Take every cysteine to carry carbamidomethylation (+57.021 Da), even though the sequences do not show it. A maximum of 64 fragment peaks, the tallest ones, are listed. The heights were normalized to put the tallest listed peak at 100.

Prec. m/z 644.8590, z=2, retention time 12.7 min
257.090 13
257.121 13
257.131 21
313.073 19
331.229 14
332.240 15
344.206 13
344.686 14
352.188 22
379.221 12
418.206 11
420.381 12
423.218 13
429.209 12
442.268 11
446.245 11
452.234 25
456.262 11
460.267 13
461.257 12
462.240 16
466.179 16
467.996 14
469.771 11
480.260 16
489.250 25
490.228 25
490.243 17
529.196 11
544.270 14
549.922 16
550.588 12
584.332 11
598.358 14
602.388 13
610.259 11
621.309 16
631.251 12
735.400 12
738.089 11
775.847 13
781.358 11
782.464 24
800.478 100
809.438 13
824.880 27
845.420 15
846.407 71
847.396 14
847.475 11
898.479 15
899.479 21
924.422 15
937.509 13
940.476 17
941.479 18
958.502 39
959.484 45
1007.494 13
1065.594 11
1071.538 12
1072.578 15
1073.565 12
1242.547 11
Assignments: no assignments
Peptide call: no peptide assigned

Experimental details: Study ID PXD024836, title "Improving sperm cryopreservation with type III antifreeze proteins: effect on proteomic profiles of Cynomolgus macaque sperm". Sample conditions: organism: Macaca fascicularis; material: sperm. The peptides come from proteins digested with trypsin. Which instrument? timsTOF Pro.